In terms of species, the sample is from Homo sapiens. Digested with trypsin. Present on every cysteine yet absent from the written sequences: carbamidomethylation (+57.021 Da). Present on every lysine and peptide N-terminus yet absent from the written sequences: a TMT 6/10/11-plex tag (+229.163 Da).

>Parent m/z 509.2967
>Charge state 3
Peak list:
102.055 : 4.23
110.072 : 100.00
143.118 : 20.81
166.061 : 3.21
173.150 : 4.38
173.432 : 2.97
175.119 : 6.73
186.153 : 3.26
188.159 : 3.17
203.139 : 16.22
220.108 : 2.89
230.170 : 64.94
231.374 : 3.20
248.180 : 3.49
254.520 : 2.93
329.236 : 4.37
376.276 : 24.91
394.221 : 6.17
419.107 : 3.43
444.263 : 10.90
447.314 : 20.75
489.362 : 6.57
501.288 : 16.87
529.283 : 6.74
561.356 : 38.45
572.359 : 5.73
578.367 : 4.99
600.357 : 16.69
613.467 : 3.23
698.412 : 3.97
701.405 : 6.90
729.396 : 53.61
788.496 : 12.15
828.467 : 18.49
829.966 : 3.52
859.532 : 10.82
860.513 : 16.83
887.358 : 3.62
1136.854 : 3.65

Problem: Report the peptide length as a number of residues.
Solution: The peptide is 10 residues long.

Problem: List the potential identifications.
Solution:
1. VDGVEVHNAK: 0.99

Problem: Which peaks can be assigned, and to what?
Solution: 110.072 = imm H, 230.170 = whole tag, 729.396 = b5, 561.356 = y3, 376.276 = y1, 447.314 = y2, 828.467 = b6, 501.288 = b3, 600.357 = b4, 444.263 = b2, 701.405 = a5, 572.359 = a4, 329.236 = b1, 102.055 = imm E, 698.412 = y4

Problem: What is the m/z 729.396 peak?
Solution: m/z 729.396 is b5: the first 5 residues (VDGVE), charge 1+.

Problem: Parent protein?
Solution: Immunoglobulin gamma-1 heavy chain (P0DOX5), residues 281 to 290 (other genes whose proteins hold it: 4).